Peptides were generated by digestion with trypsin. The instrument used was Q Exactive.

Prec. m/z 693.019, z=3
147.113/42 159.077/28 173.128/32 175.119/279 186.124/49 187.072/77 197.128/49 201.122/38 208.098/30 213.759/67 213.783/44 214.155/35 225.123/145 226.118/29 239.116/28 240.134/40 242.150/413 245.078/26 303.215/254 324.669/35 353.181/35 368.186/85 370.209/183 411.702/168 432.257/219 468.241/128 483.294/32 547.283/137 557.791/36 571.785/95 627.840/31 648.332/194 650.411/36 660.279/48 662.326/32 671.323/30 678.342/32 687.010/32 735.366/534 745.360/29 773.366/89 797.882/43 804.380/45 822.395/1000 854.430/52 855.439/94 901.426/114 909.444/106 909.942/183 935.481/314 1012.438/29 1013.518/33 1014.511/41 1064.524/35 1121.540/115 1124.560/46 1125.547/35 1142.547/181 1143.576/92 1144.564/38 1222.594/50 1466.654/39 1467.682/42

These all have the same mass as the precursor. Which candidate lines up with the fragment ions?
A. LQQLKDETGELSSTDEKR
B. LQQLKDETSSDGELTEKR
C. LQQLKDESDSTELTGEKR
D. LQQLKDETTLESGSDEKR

Option A, LQQLKDETGELSSTDEKR. In terms of matched b and y ions, the counts are 23 for A, 11 for B, 11 for C and 12 for D.

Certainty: secure, 99%
Interpreted peaks: int. TG (159.077) | int. LS-CO (173.128) | y_1 (175.119) | int. GE (187.072) | int. LS (201.122) | a_2 (214.155) | b_2-NH3 (225.123) | b_2 (242.150) | int. DE (245.078) | y_2 (303.215) | y_5 2+ (324.669) | b_3-NH3 (353.181) | y_6 2+ (368.186) | b_3 (370.209) | y_7 2+ (411.702) | y_3 (432.257) | y_8 2+ (468.241) | b_4 (483.294) | y_4 (547.283) | b_10 2+ (571.785) | y_5 (648.332) | parent-H2O 3+ (687.010) | y_6 (735.366) | y_14 2+ (797.882) | y_7-H2O (804.380) | y_7 (822.395) | y_15 2+ (854.430) | y_16-H2O 2+ (909.444) | y_16-NH3 2+ (909.942) | y_8 (935.481) | b_9 (1013.518) | y_9 (1064.524) | y_10 (1121.540) | b_10-H2O (1124.560) | b_10-NH3 (1125.547) | y_11 (1222.594) | y_13 (1466.654)